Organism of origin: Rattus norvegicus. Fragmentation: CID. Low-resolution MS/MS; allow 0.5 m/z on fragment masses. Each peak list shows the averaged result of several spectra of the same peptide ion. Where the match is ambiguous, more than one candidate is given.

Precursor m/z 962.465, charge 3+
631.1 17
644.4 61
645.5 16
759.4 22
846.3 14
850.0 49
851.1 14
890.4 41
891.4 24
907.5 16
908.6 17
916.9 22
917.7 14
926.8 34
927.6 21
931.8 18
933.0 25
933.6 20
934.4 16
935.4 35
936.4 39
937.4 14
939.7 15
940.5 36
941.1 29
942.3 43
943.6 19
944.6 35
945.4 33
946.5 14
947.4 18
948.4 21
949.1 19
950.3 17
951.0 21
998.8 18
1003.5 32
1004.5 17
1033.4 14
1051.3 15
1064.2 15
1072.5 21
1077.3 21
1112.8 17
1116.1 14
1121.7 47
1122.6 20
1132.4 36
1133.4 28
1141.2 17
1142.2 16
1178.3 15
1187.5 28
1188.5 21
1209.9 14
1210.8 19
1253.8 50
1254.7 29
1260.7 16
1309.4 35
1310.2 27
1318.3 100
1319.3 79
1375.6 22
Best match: HLESHELLLDC[Carbamidomethyl]YDKEIMDILNER
Certainty: 99%
Calculated monoisotopic mass: 2884.3735 Da
Intensity explained: 46%
Bond coverage: 14 of 22
Fragment matches:
y21++	1318.3
y5	644.4
y20++	1253.8
y13++	850.0
b18++	1121.7
b15++	942.3
y7	890.4
y9	1132.4
y8	1003.5
y9 iso1	1133.4
b10	1187.5
y7 iso1	891.4
y11	1375.6
y6	759.4
b10 iso1	1188.5
y17++	1077.3
b9	1072.5
b16++	998.8
y8 iso1	1004.5
y5 iso1	645.5
y14++	907.5
y10	1260.7
b19++	1178.3
b17++	1064.2
b7	846.3